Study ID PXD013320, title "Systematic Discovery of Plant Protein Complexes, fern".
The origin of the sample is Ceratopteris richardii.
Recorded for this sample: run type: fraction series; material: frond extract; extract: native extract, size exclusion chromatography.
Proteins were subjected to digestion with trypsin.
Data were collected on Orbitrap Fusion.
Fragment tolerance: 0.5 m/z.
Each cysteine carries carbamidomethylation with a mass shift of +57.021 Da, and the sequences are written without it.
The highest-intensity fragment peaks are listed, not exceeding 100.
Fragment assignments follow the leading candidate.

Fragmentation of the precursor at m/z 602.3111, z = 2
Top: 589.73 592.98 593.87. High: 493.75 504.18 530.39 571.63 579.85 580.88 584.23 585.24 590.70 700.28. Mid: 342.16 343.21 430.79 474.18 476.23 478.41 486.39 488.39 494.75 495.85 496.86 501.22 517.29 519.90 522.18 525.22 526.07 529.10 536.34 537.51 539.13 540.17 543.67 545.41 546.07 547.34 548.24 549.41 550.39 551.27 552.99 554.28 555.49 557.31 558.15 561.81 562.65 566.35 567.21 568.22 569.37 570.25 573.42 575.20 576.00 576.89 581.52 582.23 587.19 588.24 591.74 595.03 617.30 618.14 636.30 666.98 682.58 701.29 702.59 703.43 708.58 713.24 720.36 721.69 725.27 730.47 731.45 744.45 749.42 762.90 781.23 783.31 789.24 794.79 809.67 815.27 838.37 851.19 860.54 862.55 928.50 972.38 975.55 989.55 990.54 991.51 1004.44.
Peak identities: b3 at 343.21; b4 at 474.18; y5 at 504.18; b5 at 587.19; p-H2O²⁺ at 592.98; y6 at 617.30; y6+i at 618.14; b6 at 700.28; b6+i at 701.29; y7 at 730.47; b9 at 972.38; y9 at 975.55
Proposed peptide: EVNMIINASGR
P(correct): 0.99
Precursor error: -0.1 ppm
Intensity explained: 18%
Bonds covered: 6 of 10
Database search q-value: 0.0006
Neutral mass: 1202.608 Da